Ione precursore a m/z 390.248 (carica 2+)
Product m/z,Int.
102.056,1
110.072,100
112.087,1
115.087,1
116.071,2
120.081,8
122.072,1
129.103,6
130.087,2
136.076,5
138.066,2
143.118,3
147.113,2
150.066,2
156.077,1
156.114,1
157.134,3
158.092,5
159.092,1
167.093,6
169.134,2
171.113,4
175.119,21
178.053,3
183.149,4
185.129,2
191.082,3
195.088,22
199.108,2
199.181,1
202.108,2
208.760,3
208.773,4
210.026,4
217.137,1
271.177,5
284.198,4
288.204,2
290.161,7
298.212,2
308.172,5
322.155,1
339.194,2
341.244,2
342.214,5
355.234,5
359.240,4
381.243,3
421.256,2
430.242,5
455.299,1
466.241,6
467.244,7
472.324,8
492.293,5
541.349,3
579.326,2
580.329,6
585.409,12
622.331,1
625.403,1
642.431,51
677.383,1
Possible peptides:
1. HGLIALR | 99%
Modifications: none
Chemical formula: C35H62N12O8
Monoisotopic mass: 778.4814 Da
Bonds covered: 6 of 6
Neutral mass: 778.481 Da
Order taken from the database: none
Fragment matches: 110.072: H immonium | 112.087: R-NH3 immonium | 143.118: internal-GL-CO | 157.134: internal-IA-CO | 158.092: y(1)-NH3 | 167.093: a(2) | 171.113: internal-GL | 175.119: y(1) | 185.129: internal-IA | 195.088: b(2) | 271.177: y(2)-NH3 | 284.198: internal-GLI | 288.204: y(2) | 290.161: b(3)-H2O | 298.212: internal-LIA | 308.172: b(3) | 342.214: y(3)-NH3 | 355.234: internal-GLIA | 359.240: y(3) | 381.243: precursor-H2O^2 | 421.256: b(4) | 455.299: y(4)-NH3 | 472.324: y(4) | 492.293: b(5) | 585.409: y(5) | 625.403: y(6)-NH3 | 642.431: y(6)

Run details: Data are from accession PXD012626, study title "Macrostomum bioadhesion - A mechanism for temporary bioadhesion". The sample was taken from Macrostomum lignano. The sample: strain: DV1; material: tail tissue; extract: deglycosylated. Peptides were generated by digestion with trypsin. Note that the data were acquired on Q Exactive with HCD fragmentation.